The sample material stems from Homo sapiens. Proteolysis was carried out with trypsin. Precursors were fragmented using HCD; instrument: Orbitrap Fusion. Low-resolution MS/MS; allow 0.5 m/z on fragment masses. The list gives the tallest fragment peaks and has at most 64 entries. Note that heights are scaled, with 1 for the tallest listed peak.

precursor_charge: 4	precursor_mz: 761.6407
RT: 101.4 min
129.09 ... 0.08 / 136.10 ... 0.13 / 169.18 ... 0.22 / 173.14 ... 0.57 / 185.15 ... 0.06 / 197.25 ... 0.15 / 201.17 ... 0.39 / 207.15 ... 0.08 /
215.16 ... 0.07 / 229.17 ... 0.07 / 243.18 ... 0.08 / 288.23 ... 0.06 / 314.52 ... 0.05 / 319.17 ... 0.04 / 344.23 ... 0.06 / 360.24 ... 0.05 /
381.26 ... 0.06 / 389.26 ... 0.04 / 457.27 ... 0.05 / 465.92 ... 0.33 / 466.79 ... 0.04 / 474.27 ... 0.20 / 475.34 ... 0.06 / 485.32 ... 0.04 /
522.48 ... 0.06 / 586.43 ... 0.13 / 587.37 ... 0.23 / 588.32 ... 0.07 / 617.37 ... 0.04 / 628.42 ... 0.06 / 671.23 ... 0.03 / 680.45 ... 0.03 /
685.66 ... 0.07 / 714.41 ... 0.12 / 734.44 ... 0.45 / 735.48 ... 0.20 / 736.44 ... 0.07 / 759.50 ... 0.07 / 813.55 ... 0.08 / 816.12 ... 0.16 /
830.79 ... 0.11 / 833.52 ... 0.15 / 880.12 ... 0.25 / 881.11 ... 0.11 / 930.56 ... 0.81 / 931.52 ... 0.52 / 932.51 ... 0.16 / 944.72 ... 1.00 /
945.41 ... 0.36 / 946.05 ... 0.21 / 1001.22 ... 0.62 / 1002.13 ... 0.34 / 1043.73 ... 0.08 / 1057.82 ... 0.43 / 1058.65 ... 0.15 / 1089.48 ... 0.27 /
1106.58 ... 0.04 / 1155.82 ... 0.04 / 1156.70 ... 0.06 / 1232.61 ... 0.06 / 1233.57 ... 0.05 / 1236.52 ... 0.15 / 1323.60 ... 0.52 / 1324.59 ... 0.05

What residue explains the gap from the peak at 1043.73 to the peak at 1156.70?
Gap: 112.97 | Match: leucine or isoleucine (L/I) | Residue mass: 113.08

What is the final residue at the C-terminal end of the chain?
R, that is, arginine.

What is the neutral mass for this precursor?
3042.534 Da = 4 × (m/z − 1.00728).

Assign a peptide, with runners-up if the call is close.
  DIESIRNFAADHFNQEILPVFLNANR (99%)

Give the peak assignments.
y3 at 360.24; y4 at 474.27; y5 at 587.37; y6 at 734.44; y7 at 833.52; y8 at 930.56; y8++ at 465.92; y9 at 1043.73; y9++ at 522.48; y10 at 1156.70; b2 at 229.17; b6 at 714.41; b11 at 1232.61; b14++ at 816.12; b15++ at 880.12; b16++ at 944.72; b17++ at 1001.22; b18++ at 1057.82; b20++ at 1155.82; y4-NH3 at 457.27; a2 at 201.17; y4 isotope at 475.34; y5 isotope at 588.32; y6 isotope at 735.48; y8 isotope at 931.52; b11 isotope at 1233.57

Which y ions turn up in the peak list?
y3, y4, y5, y6, y7, y8, y9 and y10.

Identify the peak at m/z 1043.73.
Peak at m/z 1043.73, assigned y9: the last 9 residues (LPVFLNANR), charge 1+.